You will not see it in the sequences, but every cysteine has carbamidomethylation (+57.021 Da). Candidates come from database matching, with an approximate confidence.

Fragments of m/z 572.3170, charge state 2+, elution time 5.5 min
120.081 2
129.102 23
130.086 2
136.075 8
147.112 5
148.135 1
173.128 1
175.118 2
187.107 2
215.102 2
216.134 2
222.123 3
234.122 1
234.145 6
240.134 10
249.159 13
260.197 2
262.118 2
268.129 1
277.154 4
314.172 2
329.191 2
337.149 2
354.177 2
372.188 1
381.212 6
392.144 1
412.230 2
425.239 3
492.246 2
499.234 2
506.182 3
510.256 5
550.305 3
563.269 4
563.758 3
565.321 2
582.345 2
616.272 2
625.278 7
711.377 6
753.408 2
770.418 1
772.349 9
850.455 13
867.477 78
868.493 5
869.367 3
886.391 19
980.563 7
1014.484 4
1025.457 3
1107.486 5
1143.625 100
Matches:
#1 YLPSTPRPGR - firm, 99%
Modified residues: none
Molecular formula: C51H82N16O14
Monoisotopic mass: 1142.6196 Da
Backbone bonds with an ion: 6 of 9
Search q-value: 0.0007
Stretches of unproven order: S4-T5, P6-R7, P8-G9
Annotation: 136.075 is imm Y; 175.118 is y1; 249.159 is a2; 277.154 is b2; 329.191 is y3; 425.239 is y8-H2O^2; 565.321 is y5-NH3; 582.345 is y5; 770.418 is y7; 850.455 is y8-NH3; 867.477 is y8; 980.563 is y9; 1143.625 is p

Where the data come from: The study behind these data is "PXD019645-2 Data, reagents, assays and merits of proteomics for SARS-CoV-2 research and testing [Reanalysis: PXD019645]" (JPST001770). The proteins were cleaved with trypsin. Recorded on Orbitrap Fusion Lumos.